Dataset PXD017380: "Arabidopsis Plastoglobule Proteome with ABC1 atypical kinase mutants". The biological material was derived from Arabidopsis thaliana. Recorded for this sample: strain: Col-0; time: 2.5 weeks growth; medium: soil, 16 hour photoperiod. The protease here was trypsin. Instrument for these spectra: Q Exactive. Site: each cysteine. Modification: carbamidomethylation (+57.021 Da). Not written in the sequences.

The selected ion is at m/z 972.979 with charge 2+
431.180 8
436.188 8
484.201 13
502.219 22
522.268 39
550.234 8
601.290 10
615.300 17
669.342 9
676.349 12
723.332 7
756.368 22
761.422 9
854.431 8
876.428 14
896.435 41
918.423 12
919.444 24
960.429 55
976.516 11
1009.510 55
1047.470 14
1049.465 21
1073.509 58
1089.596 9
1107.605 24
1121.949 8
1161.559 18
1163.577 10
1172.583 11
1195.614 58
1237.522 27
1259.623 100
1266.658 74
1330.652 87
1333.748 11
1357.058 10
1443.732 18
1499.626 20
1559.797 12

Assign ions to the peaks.
1259.623 -> y11; 1330.652 -> y12; 1266.658 -> y12-CH4SO; 1073.509 -> y9; 1195.614 -> y11-CH4SO; 960.429 -> y8; 1009.510 -> y9-CH4SO; 896.435 -> y8-CH4SO; 522.268 -> y4; 502.219 -> b5; 756.368 -> y6; 1443.732 -> y13; 615.300 -> b6; 484.201 -> b5-H2O; 1172.583 -> y10; 669.342 -> y5; 431.180 -> internal SDLD; 854.431 -> b9-H2O

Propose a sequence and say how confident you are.
ASDLDIASVLGM(+15.99)SFPSYR
Match probability: 99%
Other contenders: none

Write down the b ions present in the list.
b5 and b6.

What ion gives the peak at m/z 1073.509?
The annotation at m/z 1073.509 is y9, which stands for the last 9 residues (LGMSFPSYR), charge 1+.

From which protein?
Peroxisomal fatty acid beta-oxidation multifunctional protein AIM1 (AIM1, Q9ZPI6), residues 648 to 665 (other genes whose proteins hold it: 1).